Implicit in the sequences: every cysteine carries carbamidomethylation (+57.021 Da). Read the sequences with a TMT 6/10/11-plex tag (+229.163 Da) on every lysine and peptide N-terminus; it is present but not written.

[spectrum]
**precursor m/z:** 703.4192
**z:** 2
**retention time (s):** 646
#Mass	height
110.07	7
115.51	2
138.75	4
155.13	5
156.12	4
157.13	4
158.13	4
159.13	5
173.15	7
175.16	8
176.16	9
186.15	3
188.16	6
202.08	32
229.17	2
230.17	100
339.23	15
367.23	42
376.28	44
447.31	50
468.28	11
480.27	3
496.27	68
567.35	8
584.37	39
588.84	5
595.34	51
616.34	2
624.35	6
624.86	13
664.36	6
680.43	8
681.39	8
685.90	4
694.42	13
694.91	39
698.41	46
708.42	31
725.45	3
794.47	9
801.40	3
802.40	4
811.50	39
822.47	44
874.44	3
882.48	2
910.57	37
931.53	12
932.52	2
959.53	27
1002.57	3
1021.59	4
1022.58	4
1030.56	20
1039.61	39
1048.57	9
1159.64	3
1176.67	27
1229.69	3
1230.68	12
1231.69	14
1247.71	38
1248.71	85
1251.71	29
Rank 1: HEVINHAK (firm)
Precursor error: -0.3 ppm
Intensity explained: 69%
Bonds covered: 7 of 7
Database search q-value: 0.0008
Precursor neutral mass: 1404.824 Da
Order taken from the database: none
Identified fragments: 110.07 imm H; 230.17 tag ion; 339.23 a1; 367.23 b1; 376.28 y1; 447.31 y2; 468.28 a2; 480.27 b6++; 496.27 b2; 567.35 a3; 584.37 y3; 595.34 b3; 680.43 a4; 681.39 y4-NH3; 694.42 p-H2O++; 694.91 p-NH3++; 698.41 y4; 708.42 b4; 794.47 y5-NH3; 811.50 y5; 822.47 b5; 910.57 y6; 931.53 a6; 959.53 b6; 1002.57 a7; 1021.59 y7-H2O; 1022.58 y7-NH3; 1030.56 b7; 1039.61 y7

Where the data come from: Sampled organism(s): Chryseobacterium sp. P567. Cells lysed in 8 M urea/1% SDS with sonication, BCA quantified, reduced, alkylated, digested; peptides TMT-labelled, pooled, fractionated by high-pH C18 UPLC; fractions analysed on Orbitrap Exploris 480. Protease for the digest: trypsin. The fragmentation method was HCD, and the measurements were made on Orbitrap Exploris 480.